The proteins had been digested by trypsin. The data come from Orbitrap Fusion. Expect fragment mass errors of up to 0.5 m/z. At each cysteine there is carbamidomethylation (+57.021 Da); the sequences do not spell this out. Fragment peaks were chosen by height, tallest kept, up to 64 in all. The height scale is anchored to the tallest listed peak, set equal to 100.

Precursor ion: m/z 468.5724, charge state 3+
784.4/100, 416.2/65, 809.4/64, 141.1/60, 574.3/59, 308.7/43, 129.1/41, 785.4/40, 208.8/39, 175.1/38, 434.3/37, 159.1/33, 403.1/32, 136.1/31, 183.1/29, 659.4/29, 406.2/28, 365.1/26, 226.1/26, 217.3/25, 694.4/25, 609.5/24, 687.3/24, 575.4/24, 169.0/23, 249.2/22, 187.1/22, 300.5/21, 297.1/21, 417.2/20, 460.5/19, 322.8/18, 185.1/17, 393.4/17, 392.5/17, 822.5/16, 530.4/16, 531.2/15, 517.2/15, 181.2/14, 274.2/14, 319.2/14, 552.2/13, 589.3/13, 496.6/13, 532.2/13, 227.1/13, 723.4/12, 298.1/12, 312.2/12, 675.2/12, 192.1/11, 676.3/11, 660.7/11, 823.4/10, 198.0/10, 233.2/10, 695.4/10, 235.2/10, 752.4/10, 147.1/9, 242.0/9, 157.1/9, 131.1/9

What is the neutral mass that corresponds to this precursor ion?
From (m/z − 1.00728) × 3 we get 1402.695 Da.

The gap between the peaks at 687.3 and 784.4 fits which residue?
A difference of 97.1 is observed; it matches proline (P), residue mass 97.1.

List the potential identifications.
1) ADPQAHPLGTPSGR 99%

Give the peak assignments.
mz,ion
157.1,y1-H2O
159.1,a2
169.0,b2-H2O
175.1,y1
187.1,b2
208.8,y4²⁺
319.2,y3
416.2,y4
417.2,y4 M+1
517.2,y5
574.3,y6
575.4,y6 M+1
609.5,y12²⁺
687.3,y7
784.4,y8
785.4,y8 M+1

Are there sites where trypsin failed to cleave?
Missed sites: 0.

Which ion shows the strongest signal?
The ion y8 gives the peak at m/z 784.4; it corresponds to the last 8 residues (PLGTPSGR), charge 1+.

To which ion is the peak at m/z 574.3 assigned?
For m/z 574.3, the assignment is y6: the last 6 residues (GTPSGR), charge 1+.

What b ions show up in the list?
b2.